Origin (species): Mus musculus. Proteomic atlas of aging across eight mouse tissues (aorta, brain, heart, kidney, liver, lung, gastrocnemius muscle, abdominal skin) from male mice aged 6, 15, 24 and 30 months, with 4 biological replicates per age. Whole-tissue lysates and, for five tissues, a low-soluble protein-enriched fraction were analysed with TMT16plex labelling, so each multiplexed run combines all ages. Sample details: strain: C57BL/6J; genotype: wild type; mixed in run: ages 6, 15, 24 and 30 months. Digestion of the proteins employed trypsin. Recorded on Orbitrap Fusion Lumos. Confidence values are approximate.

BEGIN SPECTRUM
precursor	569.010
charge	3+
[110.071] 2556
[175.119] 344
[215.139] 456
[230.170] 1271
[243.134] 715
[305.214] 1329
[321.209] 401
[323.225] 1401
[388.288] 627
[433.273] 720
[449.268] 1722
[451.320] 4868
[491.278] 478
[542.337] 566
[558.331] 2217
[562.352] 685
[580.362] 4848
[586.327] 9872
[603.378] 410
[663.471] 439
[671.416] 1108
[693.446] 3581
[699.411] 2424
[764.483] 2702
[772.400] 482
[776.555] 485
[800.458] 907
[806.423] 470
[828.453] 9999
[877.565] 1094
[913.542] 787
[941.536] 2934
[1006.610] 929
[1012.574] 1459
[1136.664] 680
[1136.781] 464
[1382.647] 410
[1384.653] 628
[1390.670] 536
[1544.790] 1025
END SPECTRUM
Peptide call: [TMTpro]-QH[Oxidation]IELALEK[TMTpro] (70%)
Neutral mass: 1704.008 Da
Matched peaks:
- imm. H, 110.071
- int(IE-CO), 215.139
- int(IE), 243.134
- intact tag, 305.214
- b1, 433.273
- y1, 451.320
- a2, 558.331
- y2-H2O, 562.352
- y2, 580.362
- b2, 586.327
- a3, 671.416
- y3, 693.446
- b3, 699.411
- y4, 764.483
- a4, 800.458
- b4, 828.453
- y5, 877.565
- a5, 913.542
- b5, 941.536
- y6, 1006.610
- b6, 1012.574